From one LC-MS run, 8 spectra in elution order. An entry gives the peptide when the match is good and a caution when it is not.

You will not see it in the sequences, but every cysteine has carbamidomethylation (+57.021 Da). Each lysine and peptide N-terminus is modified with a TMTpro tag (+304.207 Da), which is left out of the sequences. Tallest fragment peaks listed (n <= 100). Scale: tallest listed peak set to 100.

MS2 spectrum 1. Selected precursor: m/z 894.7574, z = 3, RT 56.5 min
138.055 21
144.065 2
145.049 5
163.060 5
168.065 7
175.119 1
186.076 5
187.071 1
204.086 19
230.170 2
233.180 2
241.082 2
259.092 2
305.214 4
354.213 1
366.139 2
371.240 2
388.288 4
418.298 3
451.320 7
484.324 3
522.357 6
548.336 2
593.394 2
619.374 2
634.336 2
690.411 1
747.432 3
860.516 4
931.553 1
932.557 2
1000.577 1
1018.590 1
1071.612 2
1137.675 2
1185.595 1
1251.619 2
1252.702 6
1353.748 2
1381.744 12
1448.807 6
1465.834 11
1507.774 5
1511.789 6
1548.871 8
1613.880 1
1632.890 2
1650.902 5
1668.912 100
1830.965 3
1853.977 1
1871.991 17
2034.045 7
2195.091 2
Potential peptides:
- IYN[+1216.4229]ASELPVR: fairly confident, 90%
Mods: an N-glycan of composition HexNAc2Hex5 on N3
Mass error: +0.5 ppm
Share of listed intensity explained: 62%
Bond coverage: 4 of 9
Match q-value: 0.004
Organism: Rattus norvegicus
Interpreted peaks: 175.12 (y_1); 371.24 (y_3); 484.32 (y_4); 418.30 (b_1); 354.21 (y_3-17); 138.06 (HexNAc fragment oxonium); 144.07 (HexNAc fragment oxonium); 168.07 (HexNAc-2H2O oxonium); 186.08 (HexNAc-H2O oxonium); 204.09 (HexNAc oxonium); 366.14 (HexHexNAc oxonium); 1465.83 (Y0); 1668.91 (Y1); 1871.99 (Y2); 2034.05 (Y3); 305.21 (cleaved tag)

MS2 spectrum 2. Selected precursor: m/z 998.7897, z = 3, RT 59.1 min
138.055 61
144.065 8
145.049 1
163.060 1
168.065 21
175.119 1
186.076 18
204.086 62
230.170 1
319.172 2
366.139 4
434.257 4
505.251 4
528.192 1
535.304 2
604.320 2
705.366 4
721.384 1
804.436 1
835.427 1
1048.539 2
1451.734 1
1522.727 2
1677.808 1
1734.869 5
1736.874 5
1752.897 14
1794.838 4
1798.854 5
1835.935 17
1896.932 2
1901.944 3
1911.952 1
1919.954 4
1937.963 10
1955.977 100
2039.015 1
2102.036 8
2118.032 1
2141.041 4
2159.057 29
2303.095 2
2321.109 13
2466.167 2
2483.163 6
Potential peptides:
- ETWNN[+1241.4545]VTVWGSR: fairly confident, 90%
Mods: an N-glycan of composition HexNAc3Hex3Fuc1 on N5
Mass error: +0.4 ppm
Share of listed intensity explained: 83%
Bond coverage: 10 of 11
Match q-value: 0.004
Organism: Rattus norvegicus
Interpreted peaks: 175.12 (y_1); 319.17 (y_3); 505.25 (y_4); 604.32 (y_5); 705.37 (y_6); 804.44 (y_7); 434.26 (b_1); 535.30 (b_2); 721.38 (b_3); 835.43 (b_4); 1048.54 (b_6); 138.06 (HexNAc fragment oxonium); 144.07 (HexNAc fragment oxonium); 168.07 (HexNAc-2H2O oxonium); 186.08 (HexNAc-H2O oxonium); 204.09 (HexNAc oxonium); 366.14 (HexHexNAc oxonium); 528.19 (Hex2HexNAc oxonium); 1752.90 (Y0); 1955.98 (Y1); 2102.04 (Y1+Fuc); 2159.06 (Y2); 2321.11 (Y3); 2483.16 (Y4)

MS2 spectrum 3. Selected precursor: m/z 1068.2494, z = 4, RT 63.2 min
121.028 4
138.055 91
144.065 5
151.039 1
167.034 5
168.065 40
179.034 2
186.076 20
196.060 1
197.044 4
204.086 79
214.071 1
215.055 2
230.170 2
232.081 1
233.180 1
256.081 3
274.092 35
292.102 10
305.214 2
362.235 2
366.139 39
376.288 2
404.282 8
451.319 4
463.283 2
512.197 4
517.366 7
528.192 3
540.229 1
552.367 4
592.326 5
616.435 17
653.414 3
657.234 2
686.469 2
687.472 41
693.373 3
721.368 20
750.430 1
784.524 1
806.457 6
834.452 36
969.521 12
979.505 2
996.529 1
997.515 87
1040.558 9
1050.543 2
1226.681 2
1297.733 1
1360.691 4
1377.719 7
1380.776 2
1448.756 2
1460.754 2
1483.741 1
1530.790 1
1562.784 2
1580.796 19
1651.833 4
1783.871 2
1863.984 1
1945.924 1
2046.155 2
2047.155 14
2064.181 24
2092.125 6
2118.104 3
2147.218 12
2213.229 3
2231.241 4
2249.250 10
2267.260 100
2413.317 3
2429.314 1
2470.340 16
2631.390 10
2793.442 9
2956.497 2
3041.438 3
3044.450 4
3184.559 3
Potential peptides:
- VLVAPPSEEANTTK carrying about 2206 Da of N-glycan of unsettled composition: fairly confident, 90%
Interpreted peaks: 451.32 (y_1); 552.37 (y_2); 653.41 (y_3); 1377.72 (y_10); 1448.76 (y_11); 404.28 (b_1); 517.37 (b_2); 616.44 (b_3); 687.47 (b_4); 784.52 (b_5); 1297.73 (b_10); 750.43 (y_4-17); 1360.69 (y_10-17); 1530.79 (y_12-17); 376.29 (a_1); 138.06 (HexNAc fragment oxonium); 144.07 (HexNAc fragment oxonium); 168.07 (HexNAc-2H2O oxonium); 186.08 (HexNAc-H2O oxonium); 204.09 (HexNAc oxonium); 274.09 (NeuAc-H2O oxonium); 292.10 (NeuAc oxonium); 366.14 (HexHexNAc oxonium); 512.20 (HexHexNAcFuc oxonium); 528.19 (Hex2HexNAc oxonium); 657.23 (HexHexNAcNeuAc oxonium); 2064.18 (Y0); 2267.26 (Y1); 2413.32 (Y1+Fuc); 2470.34 (Y2); 2956.50 (Y5); 540.23 (PPSEE internal); 305.21 (cleaved tag)

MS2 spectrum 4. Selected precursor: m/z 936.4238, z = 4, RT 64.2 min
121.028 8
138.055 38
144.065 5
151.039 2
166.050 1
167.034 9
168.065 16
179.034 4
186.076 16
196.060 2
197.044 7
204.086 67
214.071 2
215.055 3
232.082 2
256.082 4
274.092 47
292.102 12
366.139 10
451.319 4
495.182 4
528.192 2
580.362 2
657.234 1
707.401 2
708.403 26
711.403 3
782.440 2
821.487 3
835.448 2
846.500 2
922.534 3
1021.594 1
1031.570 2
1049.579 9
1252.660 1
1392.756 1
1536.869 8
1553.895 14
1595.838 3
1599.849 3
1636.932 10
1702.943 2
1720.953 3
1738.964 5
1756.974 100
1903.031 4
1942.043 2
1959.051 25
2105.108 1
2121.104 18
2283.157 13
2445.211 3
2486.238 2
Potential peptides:
- GGN[+2188.7775]VTLPCK: fairly confident, 90%
Mods: an N-glycan of composition HexNAc4Hex4Fuc1NeuAc2 on N3
Mass error: -0.2 ppm
Share of listed intensity explained: 69%
Bond coverage: 5 of 8
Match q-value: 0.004
Organism: Rattus norvegicus
Interpreted peaks: 451.32 (y_1); 708.40 (y_3); 821.49 (y_4); 922.53 (y_5); 1021.59 (y_6); 846.50 (b_6); 138.06 (HexNAc fragment oxonium); 144.07 (HexNAc fragment oxonium); 168.07 (HexNAc-2H2O oxonium); 186.08 (HexNAc-H2O oxonium); 204.09 (HexNAc oxonium); 274.09 (NeuAc-H2O oxonium); 292.10 (NeuAc oxonium); 366.14 (HexHexNAc oxonium); 528.19 (Hex2HexNAc oxonium); 657.23 (HexHexNAcNeuAc oxonium); 1553.90 (Y0); 1756.97 (Y1); 1903.03 (Y1+Fuc)

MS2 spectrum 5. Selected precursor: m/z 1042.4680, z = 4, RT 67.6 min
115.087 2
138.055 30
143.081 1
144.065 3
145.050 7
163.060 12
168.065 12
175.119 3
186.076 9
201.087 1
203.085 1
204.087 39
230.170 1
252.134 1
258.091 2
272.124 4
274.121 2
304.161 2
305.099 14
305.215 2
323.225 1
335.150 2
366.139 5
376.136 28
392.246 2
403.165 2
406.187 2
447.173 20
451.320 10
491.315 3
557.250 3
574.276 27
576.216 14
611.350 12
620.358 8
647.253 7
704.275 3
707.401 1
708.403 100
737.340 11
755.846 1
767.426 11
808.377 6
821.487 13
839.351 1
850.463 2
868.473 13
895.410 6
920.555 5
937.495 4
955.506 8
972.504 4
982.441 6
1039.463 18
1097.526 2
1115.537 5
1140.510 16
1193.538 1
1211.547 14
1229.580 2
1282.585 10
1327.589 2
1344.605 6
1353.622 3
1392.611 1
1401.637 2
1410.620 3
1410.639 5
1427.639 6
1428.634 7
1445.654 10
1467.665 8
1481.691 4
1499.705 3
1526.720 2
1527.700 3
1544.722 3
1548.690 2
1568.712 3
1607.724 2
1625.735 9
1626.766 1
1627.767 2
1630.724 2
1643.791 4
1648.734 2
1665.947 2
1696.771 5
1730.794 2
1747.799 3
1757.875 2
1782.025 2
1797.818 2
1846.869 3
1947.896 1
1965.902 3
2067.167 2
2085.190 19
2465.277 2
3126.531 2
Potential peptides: unknown

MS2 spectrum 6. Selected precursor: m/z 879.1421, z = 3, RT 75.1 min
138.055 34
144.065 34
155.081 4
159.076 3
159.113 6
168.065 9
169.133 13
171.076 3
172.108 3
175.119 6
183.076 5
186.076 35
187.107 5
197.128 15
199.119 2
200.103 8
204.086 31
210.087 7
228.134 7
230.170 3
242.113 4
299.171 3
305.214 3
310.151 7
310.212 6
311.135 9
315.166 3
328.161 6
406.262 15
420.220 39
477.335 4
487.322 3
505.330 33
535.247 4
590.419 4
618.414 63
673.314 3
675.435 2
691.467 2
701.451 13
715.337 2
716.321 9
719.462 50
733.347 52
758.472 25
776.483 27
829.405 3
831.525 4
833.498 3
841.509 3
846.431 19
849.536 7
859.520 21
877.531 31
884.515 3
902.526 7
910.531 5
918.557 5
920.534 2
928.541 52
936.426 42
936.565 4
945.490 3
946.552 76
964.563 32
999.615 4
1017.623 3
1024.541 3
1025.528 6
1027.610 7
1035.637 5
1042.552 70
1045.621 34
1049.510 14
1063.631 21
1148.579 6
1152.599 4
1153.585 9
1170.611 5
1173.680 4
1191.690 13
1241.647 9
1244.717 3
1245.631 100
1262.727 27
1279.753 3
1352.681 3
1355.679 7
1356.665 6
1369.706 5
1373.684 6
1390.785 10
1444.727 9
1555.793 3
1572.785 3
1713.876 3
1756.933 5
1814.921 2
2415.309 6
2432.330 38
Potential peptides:
- TVLTGTSVQAQPVLPTDSASR + O-linked sugar of composition HexNAc1 (+203.079 Da) (site open): fairly confident, 90%
Interpreted peaks: 175.12 (y_1); 420.22 (y_4); 535.25 (y_5); 733.35 (y_7); 846.43 (y_8); 1042.55 (y_10); 1170.61 (y_11); 1241.65 (y_12); 1369.71 (y_13); 1555.79 (y_15); 1713.88 (y_17); 1814.92 (y_18); 406.26 (b_1); 505.33 (b_2); 618.41 (b_3); 719.46 (b_4); 776.48 (b_5); 877.53 (b_6); 964.56 (b_7); 1063.63 (b_8); 1191.69 (b_9); 1262.73 (b_10); 1390.79 (b_11); 715.34 (y_7-18); 716.32 (y_7-17); 829.41 (y_8-17); 1024.54 (y_10-18); 1025.53 (y_10-17); 1152.60 (y_11-18); 1153.59 (y_11-17); 1352.68 (y_13-17); 487.32 (b_2-18); 701.45 (b_4-18); 758.47 (b_5-18); 859.52 (b_6-18); 946.55 (b_7-18); 1045.62 (b_8-18); 1173.68 (b_9-18); 1244.72 (b_10-18); 477.34 (a_2); 590.42 (a_3); 691.47 (a_4); 849.54 (a_6); 936.57 (a_7); 1035.64 (a_8); 138.06 (HexNAc fragment oxonium); 144.07 (HexNAc fragment oxonium); 168.07 (HexNAc-2H2O oxonium); 186.08 (HexNAc-H2O oxonium); 204.09 (HexNAc oxonium); 2432.33 (Y0); 159.08 (TG internal); 159.11 (SV-28 internal); 169.13 (PV-28 internal); 172.11 (QA-28 internal); 187.11 (SV internal); 197.13 (PV internal); 200.10 (QA internal); 228.13 (VQ internal); 299.17 (VQA internal); 310.21 (PVL internal); 315.17 (SVQ internal); 328.16 (QAQ internal); 305.21 (cleaved tag)

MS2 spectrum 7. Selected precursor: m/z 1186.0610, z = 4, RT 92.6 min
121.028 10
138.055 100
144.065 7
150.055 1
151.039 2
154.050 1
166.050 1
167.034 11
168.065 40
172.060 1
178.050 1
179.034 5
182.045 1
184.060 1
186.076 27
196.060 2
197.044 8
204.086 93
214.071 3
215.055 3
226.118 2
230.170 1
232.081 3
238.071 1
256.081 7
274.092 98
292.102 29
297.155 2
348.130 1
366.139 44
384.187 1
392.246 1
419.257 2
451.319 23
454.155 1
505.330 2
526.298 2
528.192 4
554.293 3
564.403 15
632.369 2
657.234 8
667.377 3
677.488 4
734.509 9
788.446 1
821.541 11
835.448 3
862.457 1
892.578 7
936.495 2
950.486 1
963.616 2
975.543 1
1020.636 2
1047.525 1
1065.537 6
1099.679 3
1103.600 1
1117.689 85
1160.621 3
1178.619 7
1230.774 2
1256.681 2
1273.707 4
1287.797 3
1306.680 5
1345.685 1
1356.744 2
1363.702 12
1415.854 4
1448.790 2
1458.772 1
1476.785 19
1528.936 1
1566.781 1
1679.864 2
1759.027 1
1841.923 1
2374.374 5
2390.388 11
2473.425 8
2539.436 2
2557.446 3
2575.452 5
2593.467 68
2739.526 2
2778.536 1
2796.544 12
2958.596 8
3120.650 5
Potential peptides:
- NN[+2350.8304]VTEIQGIPGAASGLIK: fairly confident, 90%
Mods: an N-glycan of composition HexNAc4Hex5Fuc1NeuAc2 on N2
Mass error: +0.4 ppm
Share of listed intensity explained: 81%
Bond coverage: 15 of 17
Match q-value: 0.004
Organism: Rattus norvegicus
Interpreted peaks: 451.32 (y_1); 564.40 (y_2); 677.49 (y_3); 734.51 (y_4); 821.54 (y_5); 892.58 (y_6); 963.62 (y_7); 1020.64 (y_8); 1117.69 (y_9); 1230.77 (y_10); 1287.80 (y_11); 1415.85 (y_12); 1528.94 (y_13); 1759.03 (y_15); 419.26 (b_1); 632.37 (b_3); 862.46 (b_5); 975.54 (b_6); 1103.60 (b_7); 1160.62 (b_8); 1273.71 (b_9); 1099.68 (y_9-18); 1256.68 (b_9-17); 138.06 (HexNAc fragment oxonium); 144.07 (HexNAc fragment oxonium); 168.07 (HexNAc-2H2O oxonium); 186.08 (HexNAc-H2O oxonium); 204.09 (HexNAc oxonium); 274.09 (NeuAc-H2O oxonium); 292.10 (NeuAc oxonium); 366.14 (HexHexNAc oxonium); 528.19 (Hex2HexNAc oxonium); 657.23 (HexHexNAcNeuAc oxonium); 2390.39 (Y0); 2593.47 (Y1); 2739.53 (Y1+Fuc); 2796.54 (Y2); 2958.60 (Y3); 3120.65 (Y4); 226.12 (PGA internal); 297.16 (PGAA internal); 384.19 (PGAAS internal)

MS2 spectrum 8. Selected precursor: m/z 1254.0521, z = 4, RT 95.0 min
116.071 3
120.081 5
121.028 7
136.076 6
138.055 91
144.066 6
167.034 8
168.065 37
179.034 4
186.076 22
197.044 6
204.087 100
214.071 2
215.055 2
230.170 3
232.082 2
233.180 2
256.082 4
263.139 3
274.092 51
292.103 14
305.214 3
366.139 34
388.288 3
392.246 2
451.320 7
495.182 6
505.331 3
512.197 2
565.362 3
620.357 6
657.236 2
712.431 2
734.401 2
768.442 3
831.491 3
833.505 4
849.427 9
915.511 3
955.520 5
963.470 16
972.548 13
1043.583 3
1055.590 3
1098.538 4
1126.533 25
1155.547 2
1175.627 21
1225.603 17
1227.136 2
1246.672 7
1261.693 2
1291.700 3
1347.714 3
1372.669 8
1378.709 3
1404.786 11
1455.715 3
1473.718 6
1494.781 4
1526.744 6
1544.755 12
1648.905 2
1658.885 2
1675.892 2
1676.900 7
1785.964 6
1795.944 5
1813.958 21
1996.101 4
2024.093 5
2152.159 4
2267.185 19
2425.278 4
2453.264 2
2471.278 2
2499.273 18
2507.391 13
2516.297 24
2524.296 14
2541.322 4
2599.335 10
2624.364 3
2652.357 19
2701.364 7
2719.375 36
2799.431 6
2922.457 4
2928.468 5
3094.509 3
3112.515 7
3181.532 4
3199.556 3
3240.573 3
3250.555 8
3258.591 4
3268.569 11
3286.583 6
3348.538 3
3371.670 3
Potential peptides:
- SLDNDNYVFTAPYFNK carrying about 2497 Da of N-glycan of unsettled composition: fairly confident, 90%
Interpreted peaks: 451.32 (y_1); 565.36 (y_2); 712.43 (y_3); 972.55 (y_5); 1043.58 (y_6); 1291.70 (y_8); 392.25 (b_1); 505.33 (b_2); 620.36 (b_3); 734.40 (b_4); 849.43 (b_5); 963.47 (b_6); 1126.53 (b_7); 1225.60 (b_8); 1372.67 (b_9); 1473.72 (b_10); 1544.76 (b_11); 955.52 (y_5-17); 1455.72 (b_10-18); 1526.74 (b_11-18); 1098.54 (a_7); 138.06 (HexNAc fragment oxonium); 144.07 (HexNAc fragment oxonium); 168.07 (HexNAc-2H2O oxonium); 186.08 (HexNAc-H2O oxonium); 204.09 (HexNAc oxonium); 366.14 (HexHexNAc oxonium); 512.20 (HexHexNAcFuc oxonium); 2516.30 (Y0); 2719.38 (Y1); 2922.46 (Y2); 263.14 (YV internal); 120.08 (imm F); 136.08 (imm Y); 305.21 (cleaved tag)

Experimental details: Source organism: Rattus norvegicus. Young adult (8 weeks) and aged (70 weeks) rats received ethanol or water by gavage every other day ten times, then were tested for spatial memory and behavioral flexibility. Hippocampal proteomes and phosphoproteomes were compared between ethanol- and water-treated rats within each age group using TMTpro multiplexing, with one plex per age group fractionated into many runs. The sample: material: hippocampus; time: aged (70 weeks old at start); tmt mix: ethanol gavage and water gavage rats; fraction: 24. Digestion of the proteins employed trypsin. For these measurements the instrument was Q Exactive HF.